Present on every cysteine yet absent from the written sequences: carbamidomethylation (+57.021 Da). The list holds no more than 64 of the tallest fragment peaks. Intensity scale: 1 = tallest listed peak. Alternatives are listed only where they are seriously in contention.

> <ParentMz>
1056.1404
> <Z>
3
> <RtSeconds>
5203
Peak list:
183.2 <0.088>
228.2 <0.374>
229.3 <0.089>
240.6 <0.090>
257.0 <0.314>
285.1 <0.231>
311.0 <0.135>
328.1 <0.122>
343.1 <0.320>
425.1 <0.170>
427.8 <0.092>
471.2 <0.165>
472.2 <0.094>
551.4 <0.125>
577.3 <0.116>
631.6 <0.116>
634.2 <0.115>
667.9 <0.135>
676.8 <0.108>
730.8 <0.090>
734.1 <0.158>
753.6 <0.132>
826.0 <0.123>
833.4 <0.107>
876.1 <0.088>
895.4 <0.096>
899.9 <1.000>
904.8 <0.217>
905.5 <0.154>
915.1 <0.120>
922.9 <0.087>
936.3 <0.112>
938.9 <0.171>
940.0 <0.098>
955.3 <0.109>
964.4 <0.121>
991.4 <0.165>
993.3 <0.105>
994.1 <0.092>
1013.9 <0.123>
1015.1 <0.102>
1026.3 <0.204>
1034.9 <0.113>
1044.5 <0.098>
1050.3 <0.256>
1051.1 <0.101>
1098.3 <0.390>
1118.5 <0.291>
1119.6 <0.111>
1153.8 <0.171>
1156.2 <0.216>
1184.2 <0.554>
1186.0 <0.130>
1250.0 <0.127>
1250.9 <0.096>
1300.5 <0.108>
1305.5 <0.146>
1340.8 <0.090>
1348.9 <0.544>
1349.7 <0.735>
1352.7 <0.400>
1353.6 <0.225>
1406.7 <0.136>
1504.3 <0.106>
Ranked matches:
1. GAVGADPTMGDGCGILTQIPHGFFSEECSR	90%
Modifications: only the fixed ones
Chemical formula: C133H204N38O46S3
Calculated monoisotopic mass: 3165.3954 Da
Precursor mass error: +1.3 ppm
Share of listed intensity explained: 44%
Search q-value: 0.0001
Order not fixed by the main ion series: G1-V3, A5-D6, P7-T8, G10-D11, G12-I15, L16-I19, P20-H21, G22-E26, E27-R30
Fragment matches: y4 at 551.4; y9 at 1118.5; y11 at 1352.7; y11^2+ at 676.8; y15^2+ at 904.8; y19^2+ at 1098.3; y21^2+ at 1184.2; y22^2+ at 1250.0; y24^2+ at 1348.9; y24^3+ at 899.9; b3 at 228.2; b4 at 285.1; b6 at 471.2; b22-H2O^2+ or y8-NH3 at 1044.5; p-H2O^3+ at 1050.3; y9 iso1 at 1119.6; y11 iso1 at 1353.6

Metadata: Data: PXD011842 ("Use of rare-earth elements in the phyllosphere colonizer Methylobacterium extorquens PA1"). Sample organism: Methylorubrum extorquens PA1. Sample details: strain: PA1; material: bacterial cells; setting: in planta (Arabidopsis thaliana phyllosphere). The proteins were cleaved with trypsin. Fragmentation: HCD; instrument: Orbitrap Fusion. MS2 resolution: low (0.5 m/z tolerance).